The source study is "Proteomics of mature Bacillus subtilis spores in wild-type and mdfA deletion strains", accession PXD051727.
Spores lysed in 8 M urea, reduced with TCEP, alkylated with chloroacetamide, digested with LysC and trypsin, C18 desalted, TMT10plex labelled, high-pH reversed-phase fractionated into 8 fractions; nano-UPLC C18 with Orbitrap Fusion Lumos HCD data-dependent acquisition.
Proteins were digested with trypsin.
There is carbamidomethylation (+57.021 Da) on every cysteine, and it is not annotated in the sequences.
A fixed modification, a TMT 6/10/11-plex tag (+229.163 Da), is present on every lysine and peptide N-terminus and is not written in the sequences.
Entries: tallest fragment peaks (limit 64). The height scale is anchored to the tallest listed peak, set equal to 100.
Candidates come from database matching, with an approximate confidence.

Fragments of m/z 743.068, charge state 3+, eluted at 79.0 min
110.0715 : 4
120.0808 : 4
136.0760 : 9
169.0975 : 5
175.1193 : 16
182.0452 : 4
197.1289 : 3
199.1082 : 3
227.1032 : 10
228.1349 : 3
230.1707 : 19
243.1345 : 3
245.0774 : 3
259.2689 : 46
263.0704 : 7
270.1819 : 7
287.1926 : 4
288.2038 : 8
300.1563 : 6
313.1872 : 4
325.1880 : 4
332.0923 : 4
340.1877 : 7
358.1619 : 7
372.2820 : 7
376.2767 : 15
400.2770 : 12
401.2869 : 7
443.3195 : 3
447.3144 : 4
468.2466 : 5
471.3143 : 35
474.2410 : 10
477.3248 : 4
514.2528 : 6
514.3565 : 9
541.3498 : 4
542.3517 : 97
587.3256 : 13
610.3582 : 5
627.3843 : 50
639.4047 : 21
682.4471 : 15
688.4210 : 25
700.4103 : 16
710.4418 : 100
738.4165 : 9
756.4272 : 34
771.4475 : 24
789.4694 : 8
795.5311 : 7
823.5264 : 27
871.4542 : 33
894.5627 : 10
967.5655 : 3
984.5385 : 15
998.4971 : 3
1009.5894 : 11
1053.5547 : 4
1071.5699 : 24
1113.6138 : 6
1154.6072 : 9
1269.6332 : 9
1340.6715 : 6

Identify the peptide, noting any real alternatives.
- GIAAPALADM[Oxidation]SLDEPEIIR (99%)

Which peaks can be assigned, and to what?
175.1193 is y1 +R, 288.2038 is y2 +I, 401.2869 is y3 +I, 627.3843 is y5 +PE, 756.4272 is y6 +E, 871.4542 is y7 +D, 984.5385 is y8 +L, 1071.5699 is y9 +S, 287.1926 is b1 +G, 400.2770 is b2 +I, 471.3143 is b3 +A, 542.3517 is b4 +A, 639.4047 is b5 +P, 710.4418 is b6 +A, 823.5264 is b7 +L, 894.5627 is b8 +A, 1009.5894 is b9 +D, 610.3582 is y5-NH3, 738.4165 is y6-H2O, 1053.5547 is y9-H2O, 1154.6072 is y10-CH4SO, 1269.6332 is y11-CH4SO, 1340.6715 is y12-CH4SO, 372.2820 is a2, 443.3195 is a3, 514.3565 is a4, 682.4471 is a6, 795.5311 is a7, 169.0975 is internal AP, 199.1082 is internal EP-CO, 227.1032 is internal EP, 243.1345 is internal EI, 245.0774 is internal DE, 263.0704 is internal DM[Oxidation], 300.1563 is internal LAD, 340.1877 is internal PEI, 358.1619 is internal LDE, 468.2466 is internal PALAD, 230.1707 is cleaved tag

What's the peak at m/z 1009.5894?
m/z 1009.5894 is labelled b9, which refers to the first 9 residues (GIAAPALAD), charge 1+.

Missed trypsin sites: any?
None were missed.

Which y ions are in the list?
y1, y2, y3, y5, y6, y7, y8 and y9.